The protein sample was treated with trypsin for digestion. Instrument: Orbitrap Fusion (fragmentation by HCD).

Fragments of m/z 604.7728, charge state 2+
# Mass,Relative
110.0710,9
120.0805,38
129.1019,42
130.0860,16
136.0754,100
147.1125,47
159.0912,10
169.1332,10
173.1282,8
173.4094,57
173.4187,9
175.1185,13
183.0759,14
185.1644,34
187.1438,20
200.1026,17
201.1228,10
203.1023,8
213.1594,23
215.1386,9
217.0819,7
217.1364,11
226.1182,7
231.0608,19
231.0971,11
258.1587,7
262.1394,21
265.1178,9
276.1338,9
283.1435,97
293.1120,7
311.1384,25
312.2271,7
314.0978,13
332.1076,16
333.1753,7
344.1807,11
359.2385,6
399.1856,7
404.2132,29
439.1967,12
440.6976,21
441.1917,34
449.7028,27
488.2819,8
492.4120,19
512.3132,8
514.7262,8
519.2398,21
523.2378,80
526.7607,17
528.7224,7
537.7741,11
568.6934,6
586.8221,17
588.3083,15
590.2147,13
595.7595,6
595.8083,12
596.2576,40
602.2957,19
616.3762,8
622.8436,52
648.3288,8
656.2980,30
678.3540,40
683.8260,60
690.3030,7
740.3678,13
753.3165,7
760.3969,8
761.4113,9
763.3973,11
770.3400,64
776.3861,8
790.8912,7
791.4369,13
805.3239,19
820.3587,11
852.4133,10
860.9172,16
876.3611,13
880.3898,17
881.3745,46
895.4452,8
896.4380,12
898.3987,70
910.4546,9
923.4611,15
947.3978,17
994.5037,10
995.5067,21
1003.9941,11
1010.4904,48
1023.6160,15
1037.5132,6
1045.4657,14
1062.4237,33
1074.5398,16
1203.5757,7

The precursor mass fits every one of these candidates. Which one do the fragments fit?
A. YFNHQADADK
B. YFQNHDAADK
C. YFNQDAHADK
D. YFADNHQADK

Choice B (YFQNHDAADK). Counting the matched b and y ions gives 13 for A, 18 for B, 12 for C and 11 for D.

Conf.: very high
Identified fragments: 147.1125 (y1), 262.1394 (y2), 333.1753 (y3), 404.2132 (y4), 519.2398 (y5), 656.2980 (y6), 770.3400 (y7), 898.3987 (y8), 449.7028 (y8 2+), 1045.4657 (y9), 523.2378 (y9 2+), 311.1384 (b2), 439.1967 (b3), 690.3030 (b5), 805.3239 (b6), 876.3611 (b7), 947.3978 (b8), 1062.4237 (b9), 129.1019 (y1-H2O), 130.0860 (y1-NH3), 753.3165 (y7-NH3), 880.3898 (y8-H2O), 881.3745 (y8-NH3), 440.6976 (y8-H2O 2+), 441.1917 (y8-NH3 2+), 514.7262 (y9-NH3 2+), 283.1435 (a2), 595.7595 (prec-H2O 2+), 596.2576 (prec-NH3 2+), 276.1338 (int. FQ), 110.0710 (imm H), 120.0805 (imm F), 136.0754 (imm Y)